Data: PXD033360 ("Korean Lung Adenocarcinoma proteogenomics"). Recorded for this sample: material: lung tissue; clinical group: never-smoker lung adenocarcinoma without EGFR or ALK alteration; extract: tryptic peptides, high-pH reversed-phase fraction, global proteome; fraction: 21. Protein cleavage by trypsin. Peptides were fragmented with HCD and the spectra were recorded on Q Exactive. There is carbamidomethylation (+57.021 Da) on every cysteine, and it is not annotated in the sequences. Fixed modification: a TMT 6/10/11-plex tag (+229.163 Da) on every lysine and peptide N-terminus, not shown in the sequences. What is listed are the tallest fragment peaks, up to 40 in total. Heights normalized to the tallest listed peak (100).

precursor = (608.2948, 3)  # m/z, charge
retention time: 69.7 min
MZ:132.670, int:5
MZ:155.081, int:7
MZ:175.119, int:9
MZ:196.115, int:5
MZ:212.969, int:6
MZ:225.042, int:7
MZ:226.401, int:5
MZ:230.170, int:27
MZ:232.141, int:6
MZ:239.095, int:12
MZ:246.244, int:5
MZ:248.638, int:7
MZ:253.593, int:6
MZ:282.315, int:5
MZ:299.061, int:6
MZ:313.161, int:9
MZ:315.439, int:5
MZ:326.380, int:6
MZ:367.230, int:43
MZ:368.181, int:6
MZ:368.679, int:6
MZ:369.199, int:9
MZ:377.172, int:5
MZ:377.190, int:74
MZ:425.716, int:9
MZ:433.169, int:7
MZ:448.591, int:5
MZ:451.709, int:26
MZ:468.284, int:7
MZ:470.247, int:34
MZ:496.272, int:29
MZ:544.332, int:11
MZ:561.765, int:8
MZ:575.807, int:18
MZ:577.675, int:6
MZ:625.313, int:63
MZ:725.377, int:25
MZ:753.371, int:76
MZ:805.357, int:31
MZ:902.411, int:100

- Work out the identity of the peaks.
  155.081 is internal PG, 175.119 is y(1)+, 230.170 is cleaved tag, 232.141 is y(2)+, 248.638 is b(2)++, 313.161 is b(3)++, 367.230 is b(1)+, 368.181 is b(4)-H2O++, 368.679 is b(4)-NH3++, 369.199 is y(3)+, 377.190 is b(4)++, 425.716 is b(5)++, 433.169 is internal PGYD, 451.709 is y(8)++, 470.247 is y(4)+, 496.272 is b(2)+, 625.313 is b(3)+, 725.377 is a(4)+, 753.371 is b(4)+, 805.357 is y(7)+, 902.411 is y(8)+

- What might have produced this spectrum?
  HEEQPAPGYDTHGR (99%)

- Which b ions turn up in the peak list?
  b1, b2, b3, b4 and b5.

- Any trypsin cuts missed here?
  The peptide contains none.

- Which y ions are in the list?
  y1, y2, y3, y4, y7 and y8.